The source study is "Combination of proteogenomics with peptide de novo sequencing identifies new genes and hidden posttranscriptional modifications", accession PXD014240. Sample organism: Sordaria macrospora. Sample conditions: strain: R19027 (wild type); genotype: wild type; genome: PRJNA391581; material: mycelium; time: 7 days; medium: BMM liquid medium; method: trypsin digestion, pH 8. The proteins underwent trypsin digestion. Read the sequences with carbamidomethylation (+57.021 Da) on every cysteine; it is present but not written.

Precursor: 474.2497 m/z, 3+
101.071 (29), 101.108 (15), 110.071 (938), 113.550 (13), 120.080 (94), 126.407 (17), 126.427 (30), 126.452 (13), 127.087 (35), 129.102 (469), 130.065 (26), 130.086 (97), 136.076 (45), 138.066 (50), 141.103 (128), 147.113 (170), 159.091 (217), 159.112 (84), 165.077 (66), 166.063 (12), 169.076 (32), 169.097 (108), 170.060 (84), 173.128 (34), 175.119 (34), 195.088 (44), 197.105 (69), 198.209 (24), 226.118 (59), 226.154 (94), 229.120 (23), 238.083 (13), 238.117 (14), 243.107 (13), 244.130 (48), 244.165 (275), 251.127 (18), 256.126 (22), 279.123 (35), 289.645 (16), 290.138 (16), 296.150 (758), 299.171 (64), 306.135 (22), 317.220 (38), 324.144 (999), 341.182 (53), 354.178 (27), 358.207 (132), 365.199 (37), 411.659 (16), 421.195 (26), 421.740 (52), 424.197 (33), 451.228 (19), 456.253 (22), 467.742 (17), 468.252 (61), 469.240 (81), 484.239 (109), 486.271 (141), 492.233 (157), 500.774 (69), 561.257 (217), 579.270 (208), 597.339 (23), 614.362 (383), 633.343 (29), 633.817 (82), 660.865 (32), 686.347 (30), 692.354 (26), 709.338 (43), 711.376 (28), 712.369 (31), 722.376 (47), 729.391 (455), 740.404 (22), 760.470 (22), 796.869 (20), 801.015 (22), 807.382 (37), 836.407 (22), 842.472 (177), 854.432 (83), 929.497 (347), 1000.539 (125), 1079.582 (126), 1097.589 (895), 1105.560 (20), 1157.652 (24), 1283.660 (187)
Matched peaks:
101.07  immonium Q
101.11  immonium K
110.07  immonium H
129.10  y1-H2O
130.09  y1-NH3
141.10  internal PA-CO
147.11  y1
159.09  immonium W
169.10  internal PA
226.15  y2-H2O
229.12  internal LD
243.11  internal QN
244.13  internal DK
244.17  y2
290.14  b5++
296.15  a2
299.17  y5-NH3++
306.14  b2-H2O
324.14  b2
341.18  y3-NH3
358.21  y3
365.20  y6++
421.20  b3
421.74  y7++
456.25  y8-H2O++
468.25  parent-H2O+++
469.24  y4-NH3
484.24  internal PASLD
486.27  y4
492.23  b4
500.77  y9++
561.26  b5-H2O
579.27  b5
597.34  y5-NH3
614.36  y5
633.34  y11-H2O++
633.82  y11-NH3++
692.35  b6
711.38  y6-H2O
712.37  y6-NH3
729.39  y6
807.38  b7
842.47  y7
929.50  y8
1000.54  y9
1079.58  y10-H2O
1097.59  y10
1283.66  y11
First choice: HWPASLDKQNPK (prob. 0.99)
Modified residues: none | Error: +1.0 ppm | Share of listed intensity explained: 85% | Cleavages seen: 11 of 11 | Protein: NADP-dependent oxidoreductase domain-containing protein (SMACR_01090, A0A8S8ZGU4) | Protein's organism: Sordaria macrospora | Measured neutral mass: 1419.727 Da | Stretches of unproven order: none